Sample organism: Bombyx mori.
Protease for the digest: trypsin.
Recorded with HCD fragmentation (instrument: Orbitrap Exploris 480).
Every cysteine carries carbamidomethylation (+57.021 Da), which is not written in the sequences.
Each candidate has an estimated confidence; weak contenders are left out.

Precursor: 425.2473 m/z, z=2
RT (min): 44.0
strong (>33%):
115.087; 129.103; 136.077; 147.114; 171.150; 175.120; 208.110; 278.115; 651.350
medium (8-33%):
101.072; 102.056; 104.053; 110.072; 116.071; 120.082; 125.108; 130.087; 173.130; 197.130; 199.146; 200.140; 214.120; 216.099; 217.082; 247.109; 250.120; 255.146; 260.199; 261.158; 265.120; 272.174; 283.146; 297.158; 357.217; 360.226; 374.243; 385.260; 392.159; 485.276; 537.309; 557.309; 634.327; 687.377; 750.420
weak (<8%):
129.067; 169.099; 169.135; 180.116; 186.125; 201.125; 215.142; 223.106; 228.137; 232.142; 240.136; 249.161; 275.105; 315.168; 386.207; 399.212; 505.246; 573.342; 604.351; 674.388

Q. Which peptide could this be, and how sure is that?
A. VVNYNLK
Confidence in the match: high, 99%

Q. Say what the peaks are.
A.
mz,ion
129.103,y_1-H2O
130.087,y_1-NH3
136.077,immonium Y
147.114,y_1
171.150,a_2
199.146,b_2
260.199,y_2
357.217,y_3-NH3
374.243,y_3
392.159,internal-NYN
505.246,internal-NYNL
537.309,y_4
634.327,y_5-NH3
651.350,y_5
750.420,y_6

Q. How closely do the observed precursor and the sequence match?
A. Theory gives m/z 425.2451; the error is then +5.2 ppm.

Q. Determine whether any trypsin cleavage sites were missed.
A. None.